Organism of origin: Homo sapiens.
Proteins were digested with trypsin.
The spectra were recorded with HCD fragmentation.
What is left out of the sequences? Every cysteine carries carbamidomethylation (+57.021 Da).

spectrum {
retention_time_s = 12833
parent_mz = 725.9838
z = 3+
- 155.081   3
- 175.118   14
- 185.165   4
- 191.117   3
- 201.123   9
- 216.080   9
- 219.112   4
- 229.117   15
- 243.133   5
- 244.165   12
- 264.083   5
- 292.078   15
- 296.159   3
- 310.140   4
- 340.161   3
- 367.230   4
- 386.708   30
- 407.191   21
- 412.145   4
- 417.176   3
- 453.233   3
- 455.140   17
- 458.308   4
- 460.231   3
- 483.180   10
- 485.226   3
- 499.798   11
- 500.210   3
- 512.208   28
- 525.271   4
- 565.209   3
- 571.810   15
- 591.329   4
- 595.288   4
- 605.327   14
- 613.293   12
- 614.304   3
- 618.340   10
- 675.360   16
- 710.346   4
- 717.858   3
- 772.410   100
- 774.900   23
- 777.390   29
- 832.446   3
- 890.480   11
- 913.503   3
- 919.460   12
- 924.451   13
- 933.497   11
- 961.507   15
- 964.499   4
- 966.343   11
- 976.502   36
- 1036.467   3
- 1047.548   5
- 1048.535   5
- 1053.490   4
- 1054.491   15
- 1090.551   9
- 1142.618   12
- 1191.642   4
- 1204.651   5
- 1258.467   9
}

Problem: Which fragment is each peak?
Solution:
772.410	y7
976.502	y9
386.708	y7 2+
512.208	PGGQGD internal
455.140	b3
675.360	y6
292.078	b2
175.118	y1
966.343	b9
618.340	y5
1047.548	y10
264.083	a2
458.308	y4
340.161	PGGQ internal

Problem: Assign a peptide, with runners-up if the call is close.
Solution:
* CMYPGGQGDYAGFPGCGLLR (99%)

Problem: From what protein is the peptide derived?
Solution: Inositol hexakisphosphate and diphosphoinositol-pentakisphosphate kinase 1 (PPIP5K1, Q6PFW1), residues 544 to 563; it is shared, with other genes numbering 1.

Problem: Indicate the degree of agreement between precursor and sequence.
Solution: The expected m/z is 725.9851, making the error -1.9 ppm.